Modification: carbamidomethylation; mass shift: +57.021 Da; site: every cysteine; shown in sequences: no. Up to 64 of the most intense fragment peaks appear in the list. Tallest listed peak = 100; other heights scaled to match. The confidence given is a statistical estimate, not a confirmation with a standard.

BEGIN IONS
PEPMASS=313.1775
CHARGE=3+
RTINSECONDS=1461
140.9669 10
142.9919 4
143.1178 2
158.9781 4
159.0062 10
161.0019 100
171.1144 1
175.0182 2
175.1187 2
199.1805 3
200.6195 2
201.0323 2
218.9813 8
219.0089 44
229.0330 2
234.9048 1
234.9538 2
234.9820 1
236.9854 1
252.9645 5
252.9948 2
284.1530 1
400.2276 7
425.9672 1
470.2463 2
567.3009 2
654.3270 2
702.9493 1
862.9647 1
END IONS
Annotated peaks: [(143.1178, "a2"), (171.1144, "b2"), (175.1187, "y1"), (284.1530, "y5++"), (470.2463, "y4"), (567.3009, "y5"), (654.3270, "y6")]
Candidate: IGISPTGHR
Confidence: highly likely, 90%
Elemental formula: C40H68N14O12 | Precursor error: -3.7 ppm | Cleavages seen: 5 of 8

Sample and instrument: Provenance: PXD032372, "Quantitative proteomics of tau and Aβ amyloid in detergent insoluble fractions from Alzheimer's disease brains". The sample comes from Homo sapiens. Sample details: material: frontal cortex; clinical group: Alzheimer's disease. The peptides come from proteins digested with trypsin. For these measurements the instrument was Orbitrap Eclipse and fragmentation was done by HCD.